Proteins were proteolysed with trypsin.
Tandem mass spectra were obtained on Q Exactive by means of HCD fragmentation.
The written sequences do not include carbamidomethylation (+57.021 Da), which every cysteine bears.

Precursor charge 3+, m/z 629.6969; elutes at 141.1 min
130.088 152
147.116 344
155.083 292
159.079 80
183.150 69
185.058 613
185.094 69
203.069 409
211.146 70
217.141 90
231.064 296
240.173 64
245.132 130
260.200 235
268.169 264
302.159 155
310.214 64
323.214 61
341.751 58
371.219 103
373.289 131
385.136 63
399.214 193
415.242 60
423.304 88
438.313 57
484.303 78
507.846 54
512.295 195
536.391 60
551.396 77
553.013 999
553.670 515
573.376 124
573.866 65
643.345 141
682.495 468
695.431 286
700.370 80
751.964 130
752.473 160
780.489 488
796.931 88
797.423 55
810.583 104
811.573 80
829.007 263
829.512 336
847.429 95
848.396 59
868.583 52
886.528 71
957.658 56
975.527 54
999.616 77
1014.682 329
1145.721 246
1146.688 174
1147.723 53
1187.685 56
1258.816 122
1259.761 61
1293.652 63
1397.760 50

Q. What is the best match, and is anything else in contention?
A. DDPGLMLMGFKPLVLLK [99%]

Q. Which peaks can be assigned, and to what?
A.
130.088  y1-NH3
147.116  y1
203.069  a2
231.064  b2
260.200  y2
268.169  int(PGL)
302.159  int(GLM)
310.214  int(PLV)
341.751  y6++
373.289  y3
385.136  b4
415.242  int(GLML)
423.304  int(PLVL)
438.313  int(KPLV)
507.846  y9++
512.295  int(PGLML)
536.391  int(PLVLL)
553.013  y15+++
573.376  y10++
682.495  y6
695.431  y12++
751.964  y13++
780.489  y14++
810.583  y7
829.007  y15++
829.512  y15++ iso1
886.528  y16++
957.658  y8
1014.682  y9
1145.721  y10
1258.816  y11